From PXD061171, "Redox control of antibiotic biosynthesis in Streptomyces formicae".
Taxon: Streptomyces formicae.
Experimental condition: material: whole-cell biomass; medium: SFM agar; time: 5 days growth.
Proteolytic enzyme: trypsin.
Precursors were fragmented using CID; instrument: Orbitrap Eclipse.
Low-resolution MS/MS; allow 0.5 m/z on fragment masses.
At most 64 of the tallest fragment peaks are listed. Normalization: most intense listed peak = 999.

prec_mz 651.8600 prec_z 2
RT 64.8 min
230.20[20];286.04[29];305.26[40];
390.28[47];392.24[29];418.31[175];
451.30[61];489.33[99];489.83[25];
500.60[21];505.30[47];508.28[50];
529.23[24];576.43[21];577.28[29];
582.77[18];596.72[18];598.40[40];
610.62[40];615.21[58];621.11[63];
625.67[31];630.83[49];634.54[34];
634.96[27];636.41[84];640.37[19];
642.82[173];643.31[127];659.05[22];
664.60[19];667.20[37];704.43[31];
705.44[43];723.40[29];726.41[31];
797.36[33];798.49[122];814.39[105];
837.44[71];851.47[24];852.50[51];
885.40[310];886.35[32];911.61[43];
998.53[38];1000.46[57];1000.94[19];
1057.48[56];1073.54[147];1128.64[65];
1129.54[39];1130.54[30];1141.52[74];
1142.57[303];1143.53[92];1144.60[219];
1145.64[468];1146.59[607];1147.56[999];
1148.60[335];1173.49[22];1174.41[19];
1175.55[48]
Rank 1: (tmtpro)-LAFSNYGAR - 99%
Modifications: a TMTpro tag on the N-terminus
Monoisotopic mass: 1301.7053 Da
Mass error: +0.1 ppm
Bond coverage: 8 of 8
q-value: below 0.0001
From protein: Putative serine protease (KY5_1493, A0A291Q463)
Organism: Streptomyces formicae
Neutral mass: 1301.705 Da
Order taken from the database: none
Assigned peaks: y8+ at 885.40 | b1+ at 418.31 | p-H2O++ at 642.82 | y7+ at 814.39 | b2+ at 489.33 | b3+ at 636.41 | b5+ at 837.44 | b8+ at 1128.64 | b6+ at 1000.46 | b7+ at 1057.48 | a1+ at 390.28 | b4-H2O+ at 705.44 | b8+ isotope at 1129.54 | y7-NH3+ at 797.36 | y8+ isotope at 886.35 | b4+ at 723.40